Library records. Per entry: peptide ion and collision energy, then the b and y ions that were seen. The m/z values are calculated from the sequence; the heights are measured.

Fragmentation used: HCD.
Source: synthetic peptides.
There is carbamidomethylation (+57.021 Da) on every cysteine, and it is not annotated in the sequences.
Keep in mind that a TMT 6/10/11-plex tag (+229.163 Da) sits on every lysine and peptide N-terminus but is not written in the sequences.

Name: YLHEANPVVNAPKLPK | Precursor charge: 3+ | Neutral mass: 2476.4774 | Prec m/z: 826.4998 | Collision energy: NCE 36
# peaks
m=322.192 i=70 = b3^2
m=376.276 i=500 = y1
m=386.713 i=140 = b4^2
m=393.234 i=460 = b1
m=422.232 i=130 = b5^2
m=472.339 i=60 = y4^2
m=473.328 i=910 = y2
m=479.253 i=1000 = b6^2
m=506.318 i=440 = b2
m=520.865 i=720 = y5^2
m=527.780 i=630 = b7^2
m=556.384 i=270 = y6^2
m=577.314 i=240 = b8^2
m=586.413 i=230 = y3
m=613.405 i=220 = y7^2
m=626.848 i=90 = b9^2
m=643.377 i=330 = b3
m=662.939 i=200 = y8^2
m=683.869 i=60 = b10^2
m=719.388 i=130 = b11^2
m=761.000 i=290 = y10^2
m=772.419 i=580 = b4
m=843.456 i=290 = b5
m=853.540 i=130 = y12^2
m=918.061 i=90 = y13^2
m=943.670 i=70 = y4
m=946.543 i=170 = b13^2
m=957.499 i=730 = b6
m=986.591 i=150 = y14^2
m=1003.085 i=130 = b14^2
m=1040.723 i=770 = y5
m=1043.133 i=70 = y15^2
m=1054.552 i=90 = b7
m=1111.760 i=200 = y6
m=1153.620 i=180 = b8
m=1225.803 i=280 = y7
m=1252.689 i=140 = b9
m=1366.732 i=110 = b10
m=1437.769 i=100 = b11
m=1520.993 i=80 = y10

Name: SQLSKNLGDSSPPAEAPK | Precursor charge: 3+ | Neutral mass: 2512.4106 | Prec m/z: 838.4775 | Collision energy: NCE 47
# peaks
m=237.168 i=20 = y2^2
m=317.202 i=290 = b1
m=376.276 i=360 = y1
m=421.253 i=10 = y6^2
m=445.261 i=300 = b2
m=469.779 i=20 = y7^2
m=473.328 i=1000 = y2
m=501.821 i=60 = b5^2
m=544.366 i=210 = y3
m=558.345 i=180 = b3
m=558.843 i=100 = b6^2
m=615.385 i=20 = b7^2
m=643.895 i=40 = b8^2
m=645.377 i=100 = b4
m=673.408 i=80 = y4
m=701.409 i=230 = b9^2
m=744.445 i=70 = y5
m=744.925 i=40 = b10^2
m=788.441 i=20 = b11^2
m=841.498 i=90 = y6
m=938.551 i=50 = y7
m=1002.635 i=20 = b5
m=1116.678 i=30 = b6
m=1227.642 i=10 = y10
m=1401.810 i=20 = b9

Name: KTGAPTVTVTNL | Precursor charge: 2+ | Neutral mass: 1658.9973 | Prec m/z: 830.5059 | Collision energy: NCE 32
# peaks
m=246.145 i=70 = y2
m=347.193 i=60 = y3
m=507.821 i=280 = b6^2
m=557.355 i=500 = b7^2
m=587.428 i=70 = b1
m=607.879 i=1000 = b8^2
m=657.413 i=370 = b9^2
m=688.476 i=20 = b2
m=707.937 i=350 = b10^2
m=745.497 i=30 = b3
m=764.959 i=140 = b11^2
m=816.534 i=170 = b4
m=1014.635 i=60 = b6
m=1113.703 i=90 = b7
m=1214.751 i=70 = b8
m=1313.819 i=50 = b9
m=1414.867 i=10 = b10